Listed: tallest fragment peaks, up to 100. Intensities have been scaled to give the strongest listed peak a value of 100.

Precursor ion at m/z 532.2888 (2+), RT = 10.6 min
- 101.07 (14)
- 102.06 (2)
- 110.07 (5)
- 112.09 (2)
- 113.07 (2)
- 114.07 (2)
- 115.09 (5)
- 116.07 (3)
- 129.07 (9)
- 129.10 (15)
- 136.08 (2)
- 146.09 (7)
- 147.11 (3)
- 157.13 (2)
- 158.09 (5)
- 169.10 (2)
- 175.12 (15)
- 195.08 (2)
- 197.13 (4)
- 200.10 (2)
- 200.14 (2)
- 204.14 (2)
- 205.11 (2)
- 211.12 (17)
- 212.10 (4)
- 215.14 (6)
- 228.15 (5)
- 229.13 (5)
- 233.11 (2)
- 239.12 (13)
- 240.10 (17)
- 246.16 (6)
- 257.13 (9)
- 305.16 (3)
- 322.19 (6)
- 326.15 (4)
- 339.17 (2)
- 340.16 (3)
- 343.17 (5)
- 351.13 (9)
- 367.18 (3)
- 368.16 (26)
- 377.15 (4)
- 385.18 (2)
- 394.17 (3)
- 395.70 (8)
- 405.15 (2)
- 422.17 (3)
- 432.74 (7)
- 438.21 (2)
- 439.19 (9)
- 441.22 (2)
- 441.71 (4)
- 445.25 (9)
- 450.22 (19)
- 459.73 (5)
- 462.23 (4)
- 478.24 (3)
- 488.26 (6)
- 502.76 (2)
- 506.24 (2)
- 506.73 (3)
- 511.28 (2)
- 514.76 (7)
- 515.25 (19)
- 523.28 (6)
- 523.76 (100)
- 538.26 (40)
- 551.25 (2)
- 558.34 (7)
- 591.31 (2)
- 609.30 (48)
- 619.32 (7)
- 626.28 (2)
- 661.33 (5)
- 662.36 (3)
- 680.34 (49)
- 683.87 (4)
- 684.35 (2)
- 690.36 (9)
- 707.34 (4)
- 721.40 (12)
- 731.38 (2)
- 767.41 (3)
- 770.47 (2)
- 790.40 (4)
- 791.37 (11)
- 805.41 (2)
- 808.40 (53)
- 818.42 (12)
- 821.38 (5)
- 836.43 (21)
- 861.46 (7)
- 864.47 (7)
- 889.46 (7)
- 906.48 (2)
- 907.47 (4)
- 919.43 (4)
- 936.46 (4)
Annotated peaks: y1 (175.12); y2 (246.16); y4 (445.25); y5 (558.34); y6 (721.40); y7 (836.43); b2 (228.15); b3 (343.17); b5 (619.32); b6 (690.36); b7 (818.42); b8 (889.46); y1-NH3 (158.09); y2-NH3 (229.13); y8-NH3++ (488.26); b2-NH3 (211.12); b3-NH3 (326.15); a8 (861.46); precursor-H2O++ (523.28); immonium Q (101.07); immonium R-NH3 (112.09); immonium Y (136.08)
Suggested sequence: ARDYLAQAR (prob. 99%)
Modified residues: none; Molecular formula: C45H74N16O14; Theoretical neutral mass: 1062.5570 Da; Mass error: +5.6 ppm; Bonds covered: 7 of 8; Protein match: YkgJ family cysteine cluster protein (C3Y92_16405, A0A4P6HNA4); Measured neutral mass: 1062.563 Da; Order not shown by the fragments: A1-R2

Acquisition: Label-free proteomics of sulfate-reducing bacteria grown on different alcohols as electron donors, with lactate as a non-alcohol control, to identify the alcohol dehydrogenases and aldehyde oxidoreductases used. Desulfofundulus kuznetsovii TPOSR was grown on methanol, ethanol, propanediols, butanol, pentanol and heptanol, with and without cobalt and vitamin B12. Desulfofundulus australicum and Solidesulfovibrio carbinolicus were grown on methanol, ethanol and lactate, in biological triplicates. Sample details: material: cells; genotype: wild type; treatment: electron donor: ethanol; dose: 20 mM; medium: sulfate basal medium with cobalt and vitamin B12; time: mid-exponential phase. The digestion used trypsin. MS2 spectra: HCD, acquired on Orbitrap Exploris 480.